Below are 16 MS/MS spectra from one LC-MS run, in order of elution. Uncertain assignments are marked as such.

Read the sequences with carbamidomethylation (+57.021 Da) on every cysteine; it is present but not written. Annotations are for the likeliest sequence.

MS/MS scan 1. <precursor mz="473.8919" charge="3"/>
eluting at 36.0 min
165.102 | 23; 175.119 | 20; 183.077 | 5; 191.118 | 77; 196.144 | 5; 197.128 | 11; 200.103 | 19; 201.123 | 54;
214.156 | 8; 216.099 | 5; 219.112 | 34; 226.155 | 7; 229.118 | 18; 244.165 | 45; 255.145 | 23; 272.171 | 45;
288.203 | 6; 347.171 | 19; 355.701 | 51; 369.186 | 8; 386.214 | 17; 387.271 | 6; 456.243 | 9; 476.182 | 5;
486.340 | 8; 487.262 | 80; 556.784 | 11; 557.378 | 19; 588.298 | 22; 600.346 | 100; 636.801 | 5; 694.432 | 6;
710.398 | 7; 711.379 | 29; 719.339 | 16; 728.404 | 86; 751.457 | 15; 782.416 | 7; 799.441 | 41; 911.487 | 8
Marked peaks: y1 = 175.119; y2 = 288.203; y3 = 387.271; y4 = 486.340; y5 = 557.378; y6 = 694.432; y7 = 751.457; y8 = 911.487; y8^2 = 456.243; y10^2 = 556.784; y11^2 = 636.801
Match: FCSNCGHAVVLR (0.90)
Formula: C59H94N20O17S2
Intensity explained: 12%
Species: Cupriavidus metallidurans
Probable second peptide in the scan: FAQLTNPR [z=2] - b2 = 219.112; y2 = 272.171; b3 = 347.171; y3 = 386.214; y4 = 487.262; y5 = 600.346; y6 = 728.404; y7 = 799.441

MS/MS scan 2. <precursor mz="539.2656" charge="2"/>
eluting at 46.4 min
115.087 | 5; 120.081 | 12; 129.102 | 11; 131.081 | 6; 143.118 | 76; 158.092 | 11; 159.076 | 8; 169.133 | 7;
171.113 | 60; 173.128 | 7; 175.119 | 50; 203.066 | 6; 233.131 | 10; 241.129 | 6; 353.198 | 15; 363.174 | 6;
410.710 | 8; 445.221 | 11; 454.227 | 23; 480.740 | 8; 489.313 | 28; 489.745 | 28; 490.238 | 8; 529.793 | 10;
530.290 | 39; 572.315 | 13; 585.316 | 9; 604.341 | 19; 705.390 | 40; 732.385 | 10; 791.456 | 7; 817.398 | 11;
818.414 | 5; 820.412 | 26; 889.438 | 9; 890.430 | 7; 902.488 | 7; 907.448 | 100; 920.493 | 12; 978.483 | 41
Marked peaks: y1 = 175.119; y7 = 817.398; y1-17 = 158.092; a2 = 233.131
Match: M(ox)IDIVEEGR (0.90)
Formula: C44H76N12O17S
Intensity explained: 11%
Species: Cupriavidus metallidurans

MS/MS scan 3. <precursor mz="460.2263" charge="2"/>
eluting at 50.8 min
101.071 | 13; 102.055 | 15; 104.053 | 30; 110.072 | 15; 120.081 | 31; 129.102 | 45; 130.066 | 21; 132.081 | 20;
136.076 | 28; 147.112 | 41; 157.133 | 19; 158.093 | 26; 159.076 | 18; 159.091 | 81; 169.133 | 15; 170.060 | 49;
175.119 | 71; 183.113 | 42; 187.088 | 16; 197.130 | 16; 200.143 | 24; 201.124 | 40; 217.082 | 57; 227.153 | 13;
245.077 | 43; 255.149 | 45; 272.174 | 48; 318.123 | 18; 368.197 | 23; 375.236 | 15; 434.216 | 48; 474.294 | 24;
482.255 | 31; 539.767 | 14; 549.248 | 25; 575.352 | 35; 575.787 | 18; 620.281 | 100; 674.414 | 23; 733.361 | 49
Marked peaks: y1 = 175.119; y3 = 434.216; y4 = 549.248; y5 = 620.281; y6 = 733.361; y1-17 = 158.093; y2-17 = 318.123; a2 = 272.174; imm W = 159.091
Match: WLADVCR (0.99)
Formula: C40H62N12O11S
Intensity explained: 36%
Species: Cupriavidus metallidurans

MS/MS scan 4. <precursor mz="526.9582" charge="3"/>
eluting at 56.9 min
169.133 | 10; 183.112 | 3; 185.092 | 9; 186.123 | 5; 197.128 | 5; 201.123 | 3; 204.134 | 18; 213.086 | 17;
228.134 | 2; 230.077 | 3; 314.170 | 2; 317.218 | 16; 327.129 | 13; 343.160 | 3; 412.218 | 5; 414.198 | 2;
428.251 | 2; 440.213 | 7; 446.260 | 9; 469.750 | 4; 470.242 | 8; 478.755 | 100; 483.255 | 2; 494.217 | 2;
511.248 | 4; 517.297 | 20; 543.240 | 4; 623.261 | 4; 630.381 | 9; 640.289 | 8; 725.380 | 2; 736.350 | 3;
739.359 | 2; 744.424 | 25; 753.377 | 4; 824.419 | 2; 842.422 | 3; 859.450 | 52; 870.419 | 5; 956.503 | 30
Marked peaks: b2 = 228.134; b3 = 343.160; b7 = 753.377; b8 = 824.419; b7-17 = 736.350; a7 = 725.380
Match: VQDLPEAAQVPGKAR (0.90)
Formula: C68H115N21O22
Intensity explained: 4%
Species: Cupriavidus metallidurans

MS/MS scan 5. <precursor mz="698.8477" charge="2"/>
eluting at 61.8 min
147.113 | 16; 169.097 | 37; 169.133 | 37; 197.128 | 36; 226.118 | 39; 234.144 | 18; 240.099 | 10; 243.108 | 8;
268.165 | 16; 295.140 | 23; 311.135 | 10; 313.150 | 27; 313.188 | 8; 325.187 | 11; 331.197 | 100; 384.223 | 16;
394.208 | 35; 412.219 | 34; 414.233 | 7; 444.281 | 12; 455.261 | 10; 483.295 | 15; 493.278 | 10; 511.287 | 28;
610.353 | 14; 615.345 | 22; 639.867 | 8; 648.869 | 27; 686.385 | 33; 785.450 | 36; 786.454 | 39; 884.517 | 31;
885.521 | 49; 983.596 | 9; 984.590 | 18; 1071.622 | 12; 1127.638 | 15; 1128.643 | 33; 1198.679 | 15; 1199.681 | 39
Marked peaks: none made
Match: FSVGM(ox)QGIAVSER (0.60)
Probable second peptide in the scan: VPAGSVVVAGNLPSK [z=2] - y1 = 147.113; b2 = 197.128; y2 = 234.144; b3 = 268.165; b4 = 325.187; y3 = 331.197; b5 = 412.219; y4 = 444.281; b6 = 511.287; b7 = 610.353; y6 = 615.345; y7 = 686.385; y8 = 785.450; y9 = 884.517; y12 = 1127.638; y13 = 1198.679

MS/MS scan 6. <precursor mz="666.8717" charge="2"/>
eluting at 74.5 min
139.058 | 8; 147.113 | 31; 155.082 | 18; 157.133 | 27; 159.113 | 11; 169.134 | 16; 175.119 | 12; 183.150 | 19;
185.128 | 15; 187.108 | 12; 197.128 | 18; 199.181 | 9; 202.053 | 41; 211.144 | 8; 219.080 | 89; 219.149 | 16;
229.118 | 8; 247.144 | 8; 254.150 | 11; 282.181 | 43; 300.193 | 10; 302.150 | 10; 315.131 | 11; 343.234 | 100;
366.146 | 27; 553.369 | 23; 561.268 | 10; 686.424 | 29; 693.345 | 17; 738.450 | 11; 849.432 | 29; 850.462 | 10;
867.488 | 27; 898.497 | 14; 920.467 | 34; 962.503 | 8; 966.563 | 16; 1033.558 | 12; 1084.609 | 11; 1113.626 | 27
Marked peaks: y1 = 147.113; y7 = 693.345; y9 = 849.432; y10 = 920.467; y11 = 1033.558; b2 = 187.108; b3 = 300.193; b3-18 = 282.181; a2 = 159.113
Match: VSLIAGVTADATSK (0.90)
Formula: C57H101N15O21
Intensity explained: 23%
Species: Cupriavidus metallidurans
Probable second peptide in the scan: AM(ox)FVEANPIPVK [z=2] - b2 = 219.080; y3 = 343.234; b3 = 366.146; y5 = 553.369; y7 = 738.450; y9 = 966.563; y10 = 1113.626

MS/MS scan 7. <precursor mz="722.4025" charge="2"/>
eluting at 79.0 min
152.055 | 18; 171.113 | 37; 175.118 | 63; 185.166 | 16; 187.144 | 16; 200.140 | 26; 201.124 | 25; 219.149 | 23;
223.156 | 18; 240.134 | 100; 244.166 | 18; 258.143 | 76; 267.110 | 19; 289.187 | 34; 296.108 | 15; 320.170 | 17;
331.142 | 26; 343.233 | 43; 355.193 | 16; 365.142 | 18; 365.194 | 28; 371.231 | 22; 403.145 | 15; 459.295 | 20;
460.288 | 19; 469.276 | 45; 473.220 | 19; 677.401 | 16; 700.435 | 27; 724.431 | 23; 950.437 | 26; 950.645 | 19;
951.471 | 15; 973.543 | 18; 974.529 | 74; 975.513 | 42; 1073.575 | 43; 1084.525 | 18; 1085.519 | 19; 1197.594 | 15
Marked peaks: y3 = 289.187; y5 = 459.295; y8 = 700.435; y11 = 1073.575; b2 = 201.124; b3 = 258.143; b4 = 371.231; y2-18 = 200.140; b3-18 = 240.134; a4 = 343.233
Match: LSGLVNCAGIAVAAK (0.90)
Formula: C62H110N18O19S
Intensity explained: 36%
Species: Cupriavidus metallidurans

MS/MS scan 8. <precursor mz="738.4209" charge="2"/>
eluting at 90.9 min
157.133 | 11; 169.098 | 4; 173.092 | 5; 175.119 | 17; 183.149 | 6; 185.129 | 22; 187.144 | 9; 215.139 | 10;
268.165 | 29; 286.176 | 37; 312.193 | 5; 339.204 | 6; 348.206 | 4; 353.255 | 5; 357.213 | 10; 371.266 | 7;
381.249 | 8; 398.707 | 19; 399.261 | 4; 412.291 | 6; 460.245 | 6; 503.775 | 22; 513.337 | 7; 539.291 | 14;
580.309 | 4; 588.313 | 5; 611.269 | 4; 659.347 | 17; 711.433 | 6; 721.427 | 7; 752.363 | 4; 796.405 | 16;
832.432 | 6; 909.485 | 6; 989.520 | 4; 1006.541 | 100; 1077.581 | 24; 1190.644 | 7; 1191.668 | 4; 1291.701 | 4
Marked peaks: y1 = 175.119; y10 = 1077.581; y10^2 = 539.291; y12 = 1291.701; b2 = 185.129; b3 = 286.176; b4 = 399.261; y8-18 = 832.432; b3-18 = 268.165; b4-18 = 381.249; a2 = 157.133; a4 = 371.266; int. SVAV = 357.213
Match: LATLRAM(ox)SVAVTAR (0.80); alternatively LATLARM(ox)SVAVTAR (0.10)

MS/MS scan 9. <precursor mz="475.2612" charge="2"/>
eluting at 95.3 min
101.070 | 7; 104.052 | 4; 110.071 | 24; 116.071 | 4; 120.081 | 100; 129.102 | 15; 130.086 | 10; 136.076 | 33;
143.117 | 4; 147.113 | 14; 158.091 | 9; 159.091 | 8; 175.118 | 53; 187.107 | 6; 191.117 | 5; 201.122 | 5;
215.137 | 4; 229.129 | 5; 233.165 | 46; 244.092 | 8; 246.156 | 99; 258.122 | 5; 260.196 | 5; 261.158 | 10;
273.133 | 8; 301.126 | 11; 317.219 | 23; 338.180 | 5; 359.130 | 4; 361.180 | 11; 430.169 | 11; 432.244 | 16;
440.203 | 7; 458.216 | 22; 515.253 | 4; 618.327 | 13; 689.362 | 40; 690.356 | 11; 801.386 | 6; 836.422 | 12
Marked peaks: y1 = 147.113; y2 = 260.196; y3 = 317.219; y4 = 432.244; y5 = 618.327; y6 = 689.362; y7 = 836.422; b2 = 261.158; y1-18 = 129.102; y1-17 = 130.086; a2 = 233.165; int. AW = 258.122; int. AWDG = 430.169; imm F = 120.081; imm W = 159.091
Match: LFAWDGLK (0.99)
Formula: C47H68N10O11
Intensity explained: 48%
Species: Cupriavidus metallidurans

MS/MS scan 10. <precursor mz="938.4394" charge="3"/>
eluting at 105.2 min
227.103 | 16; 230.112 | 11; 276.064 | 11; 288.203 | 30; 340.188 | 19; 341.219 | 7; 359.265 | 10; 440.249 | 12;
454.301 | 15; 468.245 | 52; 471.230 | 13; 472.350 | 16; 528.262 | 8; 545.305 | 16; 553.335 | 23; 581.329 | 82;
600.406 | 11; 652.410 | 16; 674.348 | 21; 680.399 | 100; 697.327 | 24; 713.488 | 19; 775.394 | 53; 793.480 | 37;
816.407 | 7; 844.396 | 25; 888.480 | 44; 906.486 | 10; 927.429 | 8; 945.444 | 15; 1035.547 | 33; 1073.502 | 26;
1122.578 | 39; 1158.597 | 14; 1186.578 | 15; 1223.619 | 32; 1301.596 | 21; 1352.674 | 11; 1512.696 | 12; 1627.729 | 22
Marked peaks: y2 = 288.203; y4 = 545.305; y5 = 674.348; y6 = 775.394; y7 = 888.480; y8 = 1035.547; y9 = 1122.578; y10 = 1223.619; y11 = 1352.674; y12 = 1512.696; y13 = 1627.729; b4 = 471.230; b6 = 697.327; b7 = 844.396; b8 = 945.444; b9 = 1073.502; b10 = 1186.578; b8-18 = 927.429; a10 = 1158.597; int. PE = 227.103; int. TQ = 230.112; int. DC = 276.064
Match: ADRQPEFTQIDCETSFLTEQEIR (0.99)
Formula: C119H185N33O44S
Intensity explained: 51%
Species: Cupriavidus metallidurans

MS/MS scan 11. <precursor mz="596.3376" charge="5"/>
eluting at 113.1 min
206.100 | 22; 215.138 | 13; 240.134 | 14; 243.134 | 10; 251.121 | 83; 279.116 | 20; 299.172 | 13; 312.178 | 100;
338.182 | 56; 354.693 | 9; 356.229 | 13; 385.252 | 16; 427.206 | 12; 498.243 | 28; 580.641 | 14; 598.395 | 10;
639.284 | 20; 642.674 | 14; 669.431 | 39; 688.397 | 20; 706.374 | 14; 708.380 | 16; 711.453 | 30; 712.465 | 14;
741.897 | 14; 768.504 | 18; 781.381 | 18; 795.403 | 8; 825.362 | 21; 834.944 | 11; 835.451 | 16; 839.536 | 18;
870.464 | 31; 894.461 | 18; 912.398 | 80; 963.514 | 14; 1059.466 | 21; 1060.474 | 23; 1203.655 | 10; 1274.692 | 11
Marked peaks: y3 = 385.252; y6 = 711.453; y6^2 = 356.229; y10 = 1203.655; y11 = 1274.692; y12^2 = 706.374; y13^2 = 741.897; y15^2 = 834.944; y16^2 = 870.464; y16^3 = 580.641; y18^2 = 963.514; y18^3 = 642.674; b6 = 598.395; b7 = 669.431; b8 = 768.504; b9 = 839.536; y15^2+i = 835.451
Match: KTALIAAVAAAASVASVAHAQSNYPTKPIR (0.90)
Formula: C132H221N39O39
Intensity explained: 31%
Species: Cupriavidus metallidurans

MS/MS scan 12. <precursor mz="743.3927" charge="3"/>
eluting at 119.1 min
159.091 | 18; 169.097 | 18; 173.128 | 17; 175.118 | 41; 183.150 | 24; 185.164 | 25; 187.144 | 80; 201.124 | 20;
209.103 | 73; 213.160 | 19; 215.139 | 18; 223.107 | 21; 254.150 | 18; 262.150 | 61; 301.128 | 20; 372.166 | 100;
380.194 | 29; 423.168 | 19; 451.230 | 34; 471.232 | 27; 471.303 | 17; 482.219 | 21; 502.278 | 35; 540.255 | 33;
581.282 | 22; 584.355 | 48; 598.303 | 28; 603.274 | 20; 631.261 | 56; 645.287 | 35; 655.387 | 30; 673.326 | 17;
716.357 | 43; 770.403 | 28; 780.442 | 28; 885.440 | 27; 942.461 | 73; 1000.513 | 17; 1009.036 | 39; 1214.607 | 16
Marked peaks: y1 = 175.118; y6 = 584.355; y7 = 655.387; y9 = 885.440; y10 = 942.461; b2 = 213.160; y13-18^2 = 598.303; a2 = 185.164
Match: VIQFGGAAGTLASLGDDAPAVAAR (0.90)
Formula: C97H158N28O32
Intensity explained: 22%
Species: Cupriavidus metallidurans

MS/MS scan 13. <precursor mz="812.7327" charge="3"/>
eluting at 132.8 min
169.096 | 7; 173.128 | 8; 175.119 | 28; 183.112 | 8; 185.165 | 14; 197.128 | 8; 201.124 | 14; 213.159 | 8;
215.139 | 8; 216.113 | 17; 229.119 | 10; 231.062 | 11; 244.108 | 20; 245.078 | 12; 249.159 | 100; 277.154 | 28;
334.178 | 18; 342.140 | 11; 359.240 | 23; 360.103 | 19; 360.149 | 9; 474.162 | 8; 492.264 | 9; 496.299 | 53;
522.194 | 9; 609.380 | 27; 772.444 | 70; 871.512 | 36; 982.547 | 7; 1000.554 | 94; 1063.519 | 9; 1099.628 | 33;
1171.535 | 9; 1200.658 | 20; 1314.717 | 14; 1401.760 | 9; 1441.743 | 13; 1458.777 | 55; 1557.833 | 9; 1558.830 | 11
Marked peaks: y1 = 175.119; y3 = 359.240; y4 = 496.299; y5 = 609.380; y6 = 772.444; y7 = 871.512; y8 = 1000.554; y9 = 1099.628; y10 = 1200.658; y11 = 1314.717; y12 = 1401.760; y13 = 1458.777; y14 = 1557.833; b2 = 277.154; b3 = 334.178; y8-18 = 982.547; y8-17^2 = 492.264; y13-17 = 1441.743; a2 = 249.159; int. TV-28 = 173.128; int. TV-18 = 183.112; int. TV = 201.124; int. GW-28 = 216.113; int. EV = 229.119; int. DD = 231.062; int. GW = 244.108; int. DE = 245.078; int. DDE = 360.103; int. GSNT = 360.149; int. GWDD = 474.162; int. YGWD = 522.194; y14+i = 1558.830
Match: LYGWDDEVGSNTVEVYIHALR (0.99)
Formula: C110H162N28O35
Intensity explained: 92%
Species: Cupriavidus metallidurans

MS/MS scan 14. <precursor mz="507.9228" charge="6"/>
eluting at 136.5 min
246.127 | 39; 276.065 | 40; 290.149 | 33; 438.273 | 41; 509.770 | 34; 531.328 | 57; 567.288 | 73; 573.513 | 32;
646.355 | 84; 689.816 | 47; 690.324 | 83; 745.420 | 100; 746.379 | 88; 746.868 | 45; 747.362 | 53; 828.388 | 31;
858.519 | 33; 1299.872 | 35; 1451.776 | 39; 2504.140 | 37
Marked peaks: y2 = 290.149; y4 = 531.328; y5 = 646.355; y6 = 745.420; y7 = 858.519; y8^2 = 509.770; y9^2 = 567.288; b12^2 = 689.816; b13^2 = 746.379; int. DC = 276.065
Match: GKDIFVEAHHEDLYAAIDCLVDKLDR (0.90)
Formula: C134H208N36O43S
Intensity explained: 58%
Species: Cupriavidus metallidurans

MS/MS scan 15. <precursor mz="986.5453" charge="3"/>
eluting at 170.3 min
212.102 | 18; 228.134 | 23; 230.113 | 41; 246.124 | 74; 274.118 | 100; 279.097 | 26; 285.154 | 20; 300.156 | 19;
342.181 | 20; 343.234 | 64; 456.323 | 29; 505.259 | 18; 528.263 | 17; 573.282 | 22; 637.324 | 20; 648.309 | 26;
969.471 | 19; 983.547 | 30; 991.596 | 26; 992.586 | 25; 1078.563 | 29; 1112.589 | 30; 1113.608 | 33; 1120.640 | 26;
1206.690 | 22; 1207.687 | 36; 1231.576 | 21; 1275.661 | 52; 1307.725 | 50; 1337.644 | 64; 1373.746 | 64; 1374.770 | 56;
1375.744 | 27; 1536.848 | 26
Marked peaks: y9 = 1078.563; y12 = 1373.746; b9 = 983.547; b10 = 1112.589; b11 = 1275.661
Match: RGELVTVLDEYPVLPVVSIWAVYPSR (0.60)
Probable second peptide in the scan: SWYDLTSQAFAVFLPVK [z=2] - b2 = 274.118; y3 = 343.234; y9 = 991.596; y11 = 1206.690; y12 = 1307.725

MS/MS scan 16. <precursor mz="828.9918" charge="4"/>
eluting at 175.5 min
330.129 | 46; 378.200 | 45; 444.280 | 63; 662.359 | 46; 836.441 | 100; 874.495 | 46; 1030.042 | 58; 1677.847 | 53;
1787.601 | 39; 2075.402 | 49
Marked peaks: y4 = 444.280; y6 = 662.359; y8 = 874.495
Match: GDFSVFVTRPLSLGLLIGAAVLVLIVAM(ox)PSIK (0.60)

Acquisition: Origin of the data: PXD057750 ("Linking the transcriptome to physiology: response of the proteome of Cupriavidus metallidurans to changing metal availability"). The sample was obtained from Cupriavidus metallidurans CH34. Conditions of this sample: medium: Tris-buffered mineral salt medium with sodium gluconate. Proteolysis was carried out with trypsin. Fragmentation was carried out by HCD, with Orbitrap Exploris 480 as the instrument.